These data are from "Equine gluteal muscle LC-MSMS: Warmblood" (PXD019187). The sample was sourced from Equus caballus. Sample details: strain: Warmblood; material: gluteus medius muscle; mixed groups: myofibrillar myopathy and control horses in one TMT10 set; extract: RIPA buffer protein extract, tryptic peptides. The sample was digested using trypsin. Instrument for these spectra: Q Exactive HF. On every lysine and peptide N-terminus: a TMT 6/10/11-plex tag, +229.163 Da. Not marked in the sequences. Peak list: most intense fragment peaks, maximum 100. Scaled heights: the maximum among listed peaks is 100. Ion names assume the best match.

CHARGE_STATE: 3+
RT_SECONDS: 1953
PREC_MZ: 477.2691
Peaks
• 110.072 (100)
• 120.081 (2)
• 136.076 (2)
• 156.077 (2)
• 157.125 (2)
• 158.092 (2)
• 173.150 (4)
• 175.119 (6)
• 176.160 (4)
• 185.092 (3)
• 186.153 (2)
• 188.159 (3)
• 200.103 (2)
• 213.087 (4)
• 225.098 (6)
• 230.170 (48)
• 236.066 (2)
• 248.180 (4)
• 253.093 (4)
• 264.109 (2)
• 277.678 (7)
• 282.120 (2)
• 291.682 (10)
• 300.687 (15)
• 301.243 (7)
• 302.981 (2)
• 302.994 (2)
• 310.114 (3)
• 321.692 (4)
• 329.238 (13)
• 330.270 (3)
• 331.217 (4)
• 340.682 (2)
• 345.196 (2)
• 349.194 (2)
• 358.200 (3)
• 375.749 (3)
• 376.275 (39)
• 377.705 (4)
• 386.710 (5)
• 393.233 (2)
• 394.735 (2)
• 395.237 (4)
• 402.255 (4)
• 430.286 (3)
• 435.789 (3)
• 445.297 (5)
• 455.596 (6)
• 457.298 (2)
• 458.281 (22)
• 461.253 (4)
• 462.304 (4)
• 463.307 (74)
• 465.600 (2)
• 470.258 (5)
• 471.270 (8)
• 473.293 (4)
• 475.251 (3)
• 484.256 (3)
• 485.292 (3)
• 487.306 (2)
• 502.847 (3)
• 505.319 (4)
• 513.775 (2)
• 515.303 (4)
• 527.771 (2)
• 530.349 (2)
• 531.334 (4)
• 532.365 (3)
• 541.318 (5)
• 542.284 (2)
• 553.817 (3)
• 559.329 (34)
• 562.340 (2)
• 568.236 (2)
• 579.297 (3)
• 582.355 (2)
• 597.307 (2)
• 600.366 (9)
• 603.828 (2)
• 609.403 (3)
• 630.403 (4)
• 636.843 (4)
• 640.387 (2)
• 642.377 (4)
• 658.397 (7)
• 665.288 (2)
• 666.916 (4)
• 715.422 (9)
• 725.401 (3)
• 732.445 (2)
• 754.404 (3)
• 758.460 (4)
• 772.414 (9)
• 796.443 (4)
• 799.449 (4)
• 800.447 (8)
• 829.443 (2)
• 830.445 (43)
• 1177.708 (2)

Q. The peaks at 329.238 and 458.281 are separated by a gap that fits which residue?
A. A gap of 129.043 fits glutamate (E), residue mass 129.043.

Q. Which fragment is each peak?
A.
m/z 376.275: y1 +K
m/z 463.307: y2 +S
m/z 600.366: y3 +H
m/z 300.687: y3++
m/z 358.200: y4++ +D
m/z 772.414: y5 +G
m/z 386.710: y5++
m/z 329.238: b1 +V
m/z 458.281: b2 +E
m/z 559.329: b3 +T
m/z 658.397: b4 +V
m/z 715.422: b5 +G
m/z 830.445: b6 +D
m/z 484.256: b7++ +H
m/z 527.771: b8++ +S
m/z 445.297: y2-H2O
m/z 582.355: y3-H2O
m/z 291.682: y3-H2O++
m/z 349.194: y4-H2O++
m/z 754.404: y5-H2O
m/z 377.705: y5-H2O++
m/z 542.284: y8-H2O++
m/z 541.318: b3-H2O
m/z 640.387: b4-H2O
m/z 475.251: b7-H2O++
m/z 301.243: a1
m/z 430.286: a2
m/z 531.334: a3
m/z 630.403: a4
m/z 471.270: precursor-H2O+++
m/z 225.098: HS internal
m/z 253.093: DH internal
m/z 310.114: GDH internal
m/z 110.072: immonium H
m/z 230.170: cleaved tag

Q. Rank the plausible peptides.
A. VETVGDHSK (99%)

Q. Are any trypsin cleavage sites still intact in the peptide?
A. Count: 0.

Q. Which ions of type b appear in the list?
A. b1, b2, b3, b4, b5, b6, b7 and b8.

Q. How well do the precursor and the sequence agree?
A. The calculated value is m/z 477.2732, and the resulting error is -8.6 ppm.

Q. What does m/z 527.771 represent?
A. It is b8++ at m/z 527.771: the first 8 residues (VETVGDHS), charge 2+.